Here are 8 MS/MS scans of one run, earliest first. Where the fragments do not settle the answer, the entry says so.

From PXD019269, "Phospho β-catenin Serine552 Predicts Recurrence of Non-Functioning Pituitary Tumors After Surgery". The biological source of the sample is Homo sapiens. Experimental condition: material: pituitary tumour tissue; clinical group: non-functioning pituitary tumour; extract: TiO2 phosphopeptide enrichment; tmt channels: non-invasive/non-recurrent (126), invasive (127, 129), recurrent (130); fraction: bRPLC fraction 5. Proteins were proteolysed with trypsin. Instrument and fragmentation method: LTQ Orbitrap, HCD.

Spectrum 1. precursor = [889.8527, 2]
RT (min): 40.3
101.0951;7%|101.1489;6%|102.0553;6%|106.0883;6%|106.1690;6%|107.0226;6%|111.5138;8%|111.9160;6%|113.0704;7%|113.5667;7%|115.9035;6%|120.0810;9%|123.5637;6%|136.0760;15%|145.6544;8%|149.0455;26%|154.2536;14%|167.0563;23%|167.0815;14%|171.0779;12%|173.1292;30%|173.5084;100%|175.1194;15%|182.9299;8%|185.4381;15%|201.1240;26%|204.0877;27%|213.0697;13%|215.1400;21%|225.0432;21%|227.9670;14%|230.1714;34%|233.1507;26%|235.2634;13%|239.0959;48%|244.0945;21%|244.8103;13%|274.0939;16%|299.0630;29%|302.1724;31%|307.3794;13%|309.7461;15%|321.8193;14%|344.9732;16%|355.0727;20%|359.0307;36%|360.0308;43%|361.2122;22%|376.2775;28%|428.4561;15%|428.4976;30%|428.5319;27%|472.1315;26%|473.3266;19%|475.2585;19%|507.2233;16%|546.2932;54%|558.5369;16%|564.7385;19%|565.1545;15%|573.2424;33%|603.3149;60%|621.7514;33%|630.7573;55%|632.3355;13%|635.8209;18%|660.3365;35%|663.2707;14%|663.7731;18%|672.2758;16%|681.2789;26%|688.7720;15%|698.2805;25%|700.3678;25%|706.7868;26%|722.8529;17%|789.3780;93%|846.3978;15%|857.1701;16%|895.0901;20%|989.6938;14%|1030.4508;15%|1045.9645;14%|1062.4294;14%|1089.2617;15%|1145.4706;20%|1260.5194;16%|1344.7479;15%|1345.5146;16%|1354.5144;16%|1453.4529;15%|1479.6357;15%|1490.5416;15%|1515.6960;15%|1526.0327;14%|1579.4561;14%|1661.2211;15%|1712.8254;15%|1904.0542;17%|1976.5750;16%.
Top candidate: [TMT6plex]-MGGAGGEGS[Phospho]DDDTSLT
Estimated confidence: 0.99
Other possibilities: n/a
Peak identities: 789.38 [b7] | 603.31 [b5] | 546.29 [b4] | 660.34 [b6] | 230.17 [whole tag] | 302.17 [y3-H2O] | 233.15 [y2] | 361.21 [b1] | 244.09 [int GGE] | 215.14 [y2-H2O] | 1145.47 [b11-H3PO4] | 475.26 [b3] | 1030.45 [b10-H3PO4] | 846.40 [b8] | 102.06 [y1-H2O]

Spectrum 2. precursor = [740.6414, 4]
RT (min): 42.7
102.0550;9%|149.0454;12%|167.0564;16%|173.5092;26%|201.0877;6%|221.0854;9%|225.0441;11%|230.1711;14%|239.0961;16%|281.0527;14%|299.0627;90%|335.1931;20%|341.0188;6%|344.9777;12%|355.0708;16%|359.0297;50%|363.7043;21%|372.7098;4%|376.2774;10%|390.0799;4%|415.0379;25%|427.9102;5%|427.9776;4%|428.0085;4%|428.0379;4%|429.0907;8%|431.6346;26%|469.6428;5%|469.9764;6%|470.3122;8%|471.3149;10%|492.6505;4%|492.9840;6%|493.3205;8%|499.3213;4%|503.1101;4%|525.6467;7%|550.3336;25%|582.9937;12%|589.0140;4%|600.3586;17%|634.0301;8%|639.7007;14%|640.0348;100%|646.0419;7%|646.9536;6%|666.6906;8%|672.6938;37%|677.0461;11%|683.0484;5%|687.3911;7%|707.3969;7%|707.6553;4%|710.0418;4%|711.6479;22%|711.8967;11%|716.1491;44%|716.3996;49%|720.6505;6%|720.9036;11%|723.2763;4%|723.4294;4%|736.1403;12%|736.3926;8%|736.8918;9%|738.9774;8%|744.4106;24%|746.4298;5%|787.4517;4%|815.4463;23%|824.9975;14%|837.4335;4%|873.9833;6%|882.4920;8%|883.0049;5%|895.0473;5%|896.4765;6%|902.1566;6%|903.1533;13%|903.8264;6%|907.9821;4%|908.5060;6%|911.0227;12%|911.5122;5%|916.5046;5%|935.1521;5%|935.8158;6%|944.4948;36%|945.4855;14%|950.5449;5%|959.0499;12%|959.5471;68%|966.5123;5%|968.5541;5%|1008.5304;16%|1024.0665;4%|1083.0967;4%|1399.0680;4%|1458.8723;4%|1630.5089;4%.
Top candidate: [TMT6plex]-AGLESGAEPGDGDS[Phospho]DTTK[TMT6plex]K[TMT6plex]K[TMT6plex]
Estimated confidence: 0.90
Other possibilities: [TMT6plex]-AGLESGAEPGDGDSDT[Phospho]TK[TMT6plex]K[TMT6plex]K[TMT6plex] (0.05)
Peak identities for the first candidate: 959.55 [y12-H3PO4²⁺] | 716.40 [p-H3PO4⁴⁺ 13C] | 716.15 [p-H3PO4⁴⁺] | 672.69 [y12³⁺] | 944.49 [b8] | 431.63 [y5³⁺] | 744.41 [b6] | 815.45 [b7] | 600.36 [b4] | 1008.53 [y12²⁺] | 825.00 [y9-H3PO4²⁺] | 230.17 [whole tag] | 911.02 [y11-H3PO4²⁺] | 582.99 [y9³⁺] | 736.14 [p-H2O⁴⁺] | 376.28 [y1] | 471.31 [b3] | 102.06 [E immonium] | 736.39 [p-NH3⁴⁺] | 738.98 [y7-H3PO4²⁺] | 470.31 [y6³⁺ 13C] | 525.65 [y7³⁺] | 687.39 [b5] | 469.98 [y6³⁺] | 873.98 [y9²⁺] | 646.95 [y5²⁺] | 1024.07 [y13-H3PO4²⁺] | 787.45 [a7]

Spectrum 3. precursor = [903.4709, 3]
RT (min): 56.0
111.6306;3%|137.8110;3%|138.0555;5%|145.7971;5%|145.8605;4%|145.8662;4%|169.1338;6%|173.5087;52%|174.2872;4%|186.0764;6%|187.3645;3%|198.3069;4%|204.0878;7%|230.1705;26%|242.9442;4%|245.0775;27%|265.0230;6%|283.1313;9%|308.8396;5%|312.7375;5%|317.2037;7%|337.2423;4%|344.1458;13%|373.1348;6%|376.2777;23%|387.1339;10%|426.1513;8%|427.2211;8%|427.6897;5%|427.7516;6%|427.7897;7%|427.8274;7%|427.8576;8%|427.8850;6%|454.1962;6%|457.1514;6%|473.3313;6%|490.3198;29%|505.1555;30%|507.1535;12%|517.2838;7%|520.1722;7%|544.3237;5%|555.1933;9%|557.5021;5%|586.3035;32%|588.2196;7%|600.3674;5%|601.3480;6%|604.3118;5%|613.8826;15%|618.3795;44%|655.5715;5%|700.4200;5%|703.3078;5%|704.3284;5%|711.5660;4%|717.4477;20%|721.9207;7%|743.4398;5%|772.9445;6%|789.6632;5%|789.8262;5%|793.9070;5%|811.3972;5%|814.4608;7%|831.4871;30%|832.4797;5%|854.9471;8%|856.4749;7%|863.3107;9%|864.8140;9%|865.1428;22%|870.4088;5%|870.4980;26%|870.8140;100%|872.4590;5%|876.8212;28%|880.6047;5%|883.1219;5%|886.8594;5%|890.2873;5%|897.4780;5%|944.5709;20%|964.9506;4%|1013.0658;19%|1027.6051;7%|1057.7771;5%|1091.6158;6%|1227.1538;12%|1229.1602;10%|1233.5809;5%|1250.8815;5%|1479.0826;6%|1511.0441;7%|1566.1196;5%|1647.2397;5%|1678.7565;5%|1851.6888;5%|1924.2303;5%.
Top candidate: [TMT6plex]-SAES[Phospho]PTSPVTSETGSTFK[TMT6plex]K[TMT6plex]
Estimated confidence: 0.45
Other possibilities: [TMT6plex]-SAESPTS[Phospho]PVTSETGSTFK[TMT6plex]K[TMT6plex] (0.40)
Peak identities for the first candidate: 870.81 [p-H3PO4³⁺] | 586.30 [b4-H3PO4] | 230.17 [whole tag] | 870.50 [y12²⁺] | 376.28 [y1] | 1013.07 [y15²⁺] | 613.88 [y7²⁺] | 721.92 [y9²⁺] | 517.28 [b3] | 317.20 [b1] | 897.48 [p-H2O³⁺] | 880.60 [y3]

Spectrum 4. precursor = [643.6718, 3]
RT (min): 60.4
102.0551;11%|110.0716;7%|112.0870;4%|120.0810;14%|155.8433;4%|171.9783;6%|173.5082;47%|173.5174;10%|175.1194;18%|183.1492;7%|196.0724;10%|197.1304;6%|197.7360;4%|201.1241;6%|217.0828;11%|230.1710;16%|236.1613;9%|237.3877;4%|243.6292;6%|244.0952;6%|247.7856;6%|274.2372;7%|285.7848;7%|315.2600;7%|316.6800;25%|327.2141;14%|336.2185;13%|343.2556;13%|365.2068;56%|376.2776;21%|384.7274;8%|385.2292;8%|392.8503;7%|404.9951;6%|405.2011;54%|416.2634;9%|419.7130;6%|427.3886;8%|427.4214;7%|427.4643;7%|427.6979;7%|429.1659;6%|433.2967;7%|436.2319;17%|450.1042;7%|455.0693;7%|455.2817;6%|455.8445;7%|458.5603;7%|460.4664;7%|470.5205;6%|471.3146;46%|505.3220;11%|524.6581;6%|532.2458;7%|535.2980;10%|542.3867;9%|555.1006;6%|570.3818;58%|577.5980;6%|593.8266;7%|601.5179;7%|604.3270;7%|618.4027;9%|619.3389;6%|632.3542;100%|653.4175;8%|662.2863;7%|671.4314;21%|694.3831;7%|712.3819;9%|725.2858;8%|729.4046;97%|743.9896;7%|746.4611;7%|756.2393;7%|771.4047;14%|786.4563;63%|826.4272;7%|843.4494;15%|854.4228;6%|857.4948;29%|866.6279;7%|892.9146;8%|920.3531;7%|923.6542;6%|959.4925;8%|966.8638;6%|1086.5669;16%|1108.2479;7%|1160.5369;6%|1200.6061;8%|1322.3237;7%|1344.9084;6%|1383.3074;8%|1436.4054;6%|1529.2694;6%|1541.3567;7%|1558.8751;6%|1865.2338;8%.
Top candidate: [TMT6plex]-IQVTDANDNPPVFNR
Estimated confidence: 0.99
Other possibilities: n/a
Peak identities: 632.35 [y5] | 729.40 [y6] | 786.46 [b5] | 570.38 [b3] | 365.21 [y6²⁺] | 471.31 [b2] | 857.49 [b6] | 316.68 [y5²⁺] | 671.43 [b4] | 175.12 [y1] | 436.23 [y3] | 1086.57 [b8] | 230.17 [whole tag] | 843.45 [y7] | 120.08 [F immonium] | 343.26 [b1] | 217.08 [int TD] | 535.30 [y4] | 712.38 [y6-NH3] | 542.39 [a3] | 1200.61 [b9] | 653.42 [b4-H2O] | 315.26 [a1] | 826.43 [y7-NH3] | 197.13 [int PV] | 201.12 [int VT] | 112.09 [R-NH3 immonium]

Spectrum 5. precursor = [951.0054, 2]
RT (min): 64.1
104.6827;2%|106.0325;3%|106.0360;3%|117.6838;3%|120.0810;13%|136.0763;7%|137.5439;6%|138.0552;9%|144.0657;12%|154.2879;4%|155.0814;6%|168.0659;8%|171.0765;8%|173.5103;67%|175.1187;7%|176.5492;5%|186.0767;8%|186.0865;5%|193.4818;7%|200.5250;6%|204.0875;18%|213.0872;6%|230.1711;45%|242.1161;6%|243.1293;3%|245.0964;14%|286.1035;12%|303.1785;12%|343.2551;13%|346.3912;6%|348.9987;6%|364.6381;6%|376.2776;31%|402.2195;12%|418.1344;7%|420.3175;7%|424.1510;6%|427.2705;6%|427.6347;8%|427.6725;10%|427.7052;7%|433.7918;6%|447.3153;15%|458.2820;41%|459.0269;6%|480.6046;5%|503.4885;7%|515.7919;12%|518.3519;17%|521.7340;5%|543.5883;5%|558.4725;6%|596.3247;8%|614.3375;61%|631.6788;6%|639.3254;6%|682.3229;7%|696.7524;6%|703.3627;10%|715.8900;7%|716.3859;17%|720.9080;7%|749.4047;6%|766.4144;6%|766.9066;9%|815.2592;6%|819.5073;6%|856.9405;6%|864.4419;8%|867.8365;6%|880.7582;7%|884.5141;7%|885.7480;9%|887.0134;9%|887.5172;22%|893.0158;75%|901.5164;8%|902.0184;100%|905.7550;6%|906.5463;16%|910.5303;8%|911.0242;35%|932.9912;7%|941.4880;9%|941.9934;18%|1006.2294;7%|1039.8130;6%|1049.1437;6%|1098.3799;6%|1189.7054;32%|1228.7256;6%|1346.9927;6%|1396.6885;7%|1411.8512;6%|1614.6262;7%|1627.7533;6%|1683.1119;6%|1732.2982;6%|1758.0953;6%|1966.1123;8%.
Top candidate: [TMT6plex]-LDSS[Phospho]PSVSSTLAAK[TMT6plex]
Estimated confidence: 0.90
Other possibilities: [TMT6plex]-LDS[Phospho]SPSVSSTLAAK[TMT6plex] (0.05)
Peak identities for the first candidate: 902.02 [p-H3PO4²⁺] | 614.34 [b4-H3PO4] | 230.17 [whole tag] | 458.28 [b2] | 1189.71 [y10] | 376.28 [y1] | 941.99 [p-H2O²⁺] | 518.35 [y3] | 906.55 [y7] | 447.32 [y2] | 343.26 [b1] | 819.51 [y6]

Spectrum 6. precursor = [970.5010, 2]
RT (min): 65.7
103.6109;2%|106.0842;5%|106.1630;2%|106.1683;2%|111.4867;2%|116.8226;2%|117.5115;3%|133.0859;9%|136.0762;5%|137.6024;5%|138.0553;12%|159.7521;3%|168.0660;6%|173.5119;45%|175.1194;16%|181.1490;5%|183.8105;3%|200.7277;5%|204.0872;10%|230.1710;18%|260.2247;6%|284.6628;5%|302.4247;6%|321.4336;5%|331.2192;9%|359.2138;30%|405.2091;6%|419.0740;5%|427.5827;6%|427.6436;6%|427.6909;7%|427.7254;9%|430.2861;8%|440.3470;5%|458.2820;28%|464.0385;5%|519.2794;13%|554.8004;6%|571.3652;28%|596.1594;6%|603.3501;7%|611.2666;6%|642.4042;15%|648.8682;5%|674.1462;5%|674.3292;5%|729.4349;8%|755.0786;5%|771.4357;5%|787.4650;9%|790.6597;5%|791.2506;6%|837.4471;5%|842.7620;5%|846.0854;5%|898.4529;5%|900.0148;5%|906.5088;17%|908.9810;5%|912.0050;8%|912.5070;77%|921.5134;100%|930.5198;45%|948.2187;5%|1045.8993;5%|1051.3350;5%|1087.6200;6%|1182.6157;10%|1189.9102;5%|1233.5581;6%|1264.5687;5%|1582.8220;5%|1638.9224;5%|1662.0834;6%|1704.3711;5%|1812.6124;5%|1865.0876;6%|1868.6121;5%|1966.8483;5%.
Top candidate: [TMT6plex]-EVLASS[Phospho]QEALVVTER
Estimated confidence: 0.90
Other possibilities: [TMT6plex]-EVLAS[Phospho]SQEALVVTER (0.05)
Peak identities for the first candidate: 921.51 [p-H3PO4²⁺] | 359.21 [b1] | 571.37 [b3] | 458.28 [b2] | 230.17 [whole tag] | 175.12 [y1] | 642.40 [b4] | 787.47 [y7] | 331.22 [a1] | 430.29 [a2] | 729.43 [b5] | 603.35 [y5] | 405.21 [y3]

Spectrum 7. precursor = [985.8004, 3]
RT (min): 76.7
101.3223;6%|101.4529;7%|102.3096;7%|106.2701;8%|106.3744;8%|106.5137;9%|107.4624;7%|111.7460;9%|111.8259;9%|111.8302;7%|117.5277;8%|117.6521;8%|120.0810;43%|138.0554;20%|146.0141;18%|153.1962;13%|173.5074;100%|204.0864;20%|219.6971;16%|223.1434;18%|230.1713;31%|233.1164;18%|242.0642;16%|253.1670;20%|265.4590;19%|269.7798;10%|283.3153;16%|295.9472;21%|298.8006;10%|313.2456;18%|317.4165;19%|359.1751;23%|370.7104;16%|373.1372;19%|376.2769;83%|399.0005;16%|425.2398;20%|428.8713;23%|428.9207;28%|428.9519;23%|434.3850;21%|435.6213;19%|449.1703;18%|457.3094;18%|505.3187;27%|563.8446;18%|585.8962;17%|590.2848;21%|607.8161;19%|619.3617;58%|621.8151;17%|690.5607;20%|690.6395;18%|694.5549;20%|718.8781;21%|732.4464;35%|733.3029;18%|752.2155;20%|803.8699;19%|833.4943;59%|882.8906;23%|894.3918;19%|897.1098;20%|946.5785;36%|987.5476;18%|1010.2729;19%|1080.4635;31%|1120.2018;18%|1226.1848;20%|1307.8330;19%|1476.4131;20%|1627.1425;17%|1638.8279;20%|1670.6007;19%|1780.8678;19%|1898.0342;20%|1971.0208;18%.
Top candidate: [TMT6plex]-DNMNDNFLEGEEENELTLNEK[TMT6plex]
Estimated confidence: 0.90
Other possibilities: n/a
Peak identities: 376.28 [y1] | 833.49 [y5] | 619.36 [y3] | 120.08 [F immonium] | 946.58 [y6] | 732.45 [y4] | 230.17 [whole tag] | 1080.46 [b7] | 505.32 [y2] | 590.28 [b3] | 373.14 [int EEN]

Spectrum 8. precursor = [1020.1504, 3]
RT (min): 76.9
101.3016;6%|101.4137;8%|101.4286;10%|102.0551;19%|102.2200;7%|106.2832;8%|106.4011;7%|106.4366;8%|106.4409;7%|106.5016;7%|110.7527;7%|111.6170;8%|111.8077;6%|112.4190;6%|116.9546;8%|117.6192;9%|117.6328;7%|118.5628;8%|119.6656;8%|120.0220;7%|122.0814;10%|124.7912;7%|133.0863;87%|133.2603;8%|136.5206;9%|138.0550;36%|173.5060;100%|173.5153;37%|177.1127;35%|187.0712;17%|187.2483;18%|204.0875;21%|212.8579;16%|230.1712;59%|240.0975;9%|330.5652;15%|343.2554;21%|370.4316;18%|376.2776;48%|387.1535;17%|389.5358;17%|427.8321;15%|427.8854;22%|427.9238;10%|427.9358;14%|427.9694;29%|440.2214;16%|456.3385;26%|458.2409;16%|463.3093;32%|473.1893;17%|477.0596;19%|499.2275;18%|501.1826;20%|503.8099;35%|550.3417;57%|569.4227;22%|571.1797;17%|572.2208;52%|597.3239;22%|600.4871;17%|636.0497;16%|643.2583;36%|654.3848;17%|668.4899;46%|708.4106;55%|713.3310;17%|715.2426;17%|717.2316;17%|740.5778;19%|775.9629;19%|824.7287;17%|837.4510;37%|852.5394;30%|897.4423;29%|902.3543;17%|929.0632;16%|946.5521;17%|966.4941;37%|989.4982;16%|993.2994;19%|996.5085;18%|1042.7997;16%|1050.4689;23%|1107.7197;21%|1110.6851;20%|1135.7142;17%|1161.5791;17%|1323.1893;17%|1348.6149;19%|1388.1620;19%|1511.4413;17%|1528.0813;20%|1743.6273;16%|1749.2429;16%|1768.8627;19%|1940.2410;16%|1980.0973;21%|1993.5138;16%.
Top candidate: [TMT6plex]-ILLVDS[Phospho]PGMGNADDEQQEEGTSSK[TMT6plex]
Estimated confidence: 0.90
Other possibilities: n/a
Peak identities: 230.17 [whole tag] | 550.34 [y3] | 708.41 [y5] | 376.28 [y1] | 668.49 [b4] | 966.49 [y7] | 837.45 [y6] | 463.31 [y2] | 852.54 [b6-H3PO4] | 456.34 [b2] | 569.42 [b3] | 343.26 [b1] | 102.06 [E immonium]